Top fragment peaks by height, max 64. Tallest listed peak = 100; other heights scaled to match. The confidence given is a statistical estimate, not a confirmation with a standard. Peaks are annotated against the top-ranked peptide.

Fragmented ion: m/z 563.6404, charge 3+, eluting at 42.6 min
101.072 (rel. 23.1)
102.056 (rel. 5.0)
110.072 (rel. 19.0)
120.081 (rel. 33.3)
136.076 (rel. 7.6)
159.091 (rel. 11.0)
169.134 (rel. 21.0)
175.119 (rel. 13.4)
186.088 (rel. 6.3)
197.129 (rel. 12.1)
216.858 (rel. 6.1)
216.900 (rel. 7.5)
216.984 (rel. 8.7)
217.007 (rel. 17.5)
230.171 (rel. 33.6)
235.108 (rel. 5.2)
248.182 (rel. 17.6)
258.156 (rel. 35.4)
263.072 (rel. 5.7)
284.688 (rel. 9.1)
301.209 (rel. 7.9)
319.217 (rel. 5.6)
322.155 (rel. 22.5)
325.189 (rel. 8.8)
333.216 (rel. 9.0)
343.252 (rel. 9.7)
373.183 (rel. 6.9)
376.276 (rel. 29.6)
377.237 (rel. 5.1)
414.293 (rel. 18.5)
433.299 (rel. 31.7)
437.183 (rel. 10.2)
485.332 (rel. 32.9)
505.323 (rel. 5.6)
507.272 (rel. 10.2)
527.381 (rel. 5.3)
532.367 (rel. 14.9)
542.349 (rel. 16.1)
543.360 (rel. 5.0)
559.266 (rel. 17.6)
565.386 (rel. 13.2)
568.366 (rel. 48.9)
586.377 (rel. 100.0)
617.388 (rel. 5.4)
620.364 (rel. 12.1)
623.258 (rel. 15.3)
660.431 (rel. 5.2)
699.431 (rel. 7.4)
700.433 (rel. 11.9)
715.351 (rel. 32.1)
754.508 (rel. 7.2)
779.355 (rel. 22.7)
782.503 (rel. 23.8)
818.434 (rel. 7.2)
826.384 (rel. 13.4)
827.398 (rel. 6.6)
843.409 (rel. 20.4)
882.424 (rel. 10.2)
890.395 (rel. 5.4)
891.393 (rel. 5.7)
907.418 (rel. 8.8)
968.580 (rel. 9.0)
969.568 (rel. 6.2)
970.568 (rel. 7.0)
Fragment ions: 175.119 y1 +R, 322.155 y2 +M(ox), 437.183 y3 +D, 623.258 y4 +W, 779.355 y6 +GV, 907.418 y7 +Q, 301.209 b1 +(tmt)-A, 414.293 b2 +I, 485.332 b3 +A, 586.377 b4 +T, 782.503 b6 +PV, 258.156 y2-CH4SO, 373.183 y3-CH4SO, 559.266 y4-CH4SO, 715.351 y6-CH4SO, 843.409 y7-CH4SO, 890.395 y7-NH3, 568.366 b4-H2O, 754.508 a6, 325.189 int PVQ, 101.072 Imm-Q, 159.091 Imm-W, 230.171 tag ion, 891.393 y7-NH3 iso1
Plausible peptides:
  (tmt)-AIATPVQGVWDM(ox)R - high, 99%
Molecular formula: C72[13C]4H122N19[15N]O21S
Calculated mass: 1687.8919 Da
Precursor mass error: +4.4 ppm
Matched intensity: 54%
Neutral mass: 1687.899 Da

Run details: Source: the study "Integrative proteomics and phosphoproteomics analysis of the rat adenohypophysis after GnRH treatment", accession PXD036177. Origin (species): Rattus norvegicus. Sample details: material: adenohypophysis; multiplexed conditions: negative control and GnRH (gonadorelin) treated. The sample was digested using trypsin. The mass spectrometer used was Q Exactive HF, with HCD as the fragmentation method.